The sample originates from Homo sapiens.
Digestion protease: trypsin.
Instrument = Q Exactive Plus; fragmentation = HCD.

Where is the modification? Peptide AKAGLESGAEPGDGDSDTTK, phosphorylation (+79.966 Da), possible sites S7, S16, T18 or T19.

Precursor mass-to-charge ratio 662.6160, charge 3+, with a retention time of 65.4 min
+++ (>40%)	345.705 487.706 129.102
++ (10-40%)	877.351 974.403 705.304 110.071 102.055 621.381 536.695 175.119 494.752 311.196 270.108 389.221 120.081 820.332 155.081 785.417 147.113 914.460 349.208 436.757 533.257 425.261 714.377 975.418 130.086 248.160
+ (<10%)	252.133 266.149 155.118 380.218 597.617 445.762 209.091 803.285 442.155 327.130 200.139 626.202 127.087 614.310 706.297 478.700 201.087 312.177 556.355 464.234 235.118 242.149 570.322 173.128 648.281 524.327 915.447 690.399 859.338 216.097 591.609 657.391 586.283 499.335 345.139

site: S16 | peptide: AKAGLESGAEPGDGDS(+79.97)DTTK. ion(s): y3 at 349.208 and y4 at 464.234 | fits: S16 | does not fit: T18. Take y2 at 248.160, y3 at 349.208 and y4 at 464.234: this evidence fits S16 and not T19. Judged by y10 2+ at 536.695, b9 at 785.417 and b10 at 914.460, the fit is to S16 and not to S7.

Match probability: 0.99
Matched peaks: y10-H3PO4 2+ (487.706) | y1-H2O (129.102) | y9-H3PO4 (877.351) | y10-H3PO4 (974.403) | y7-H3PO4 (705.304) | Imm-E (102.055) | y10 2+ (536.695) | int(PGD) (270.108) | y8-H3PO4 (820.332) | b9 (785.417) | y1 (147.113) | b10 (914.460) | y3 (349.208) | y5-H3PO4 (533.257) | b8 (714.377) | y1-NH3 (130.086) | y2 (248.160) | y7 (803.285) | int(PGDGD) (442.155) | int(PGDG) (327.130) | b2 (200.139) | b3-H2O 2+ (127.087) | y4 (464.234) | int(AGL) (242.149) | b6 (570.322) | y6-H3PO4 (648.281) | int(SGA) (216.097) | int(ESGA) (345.139)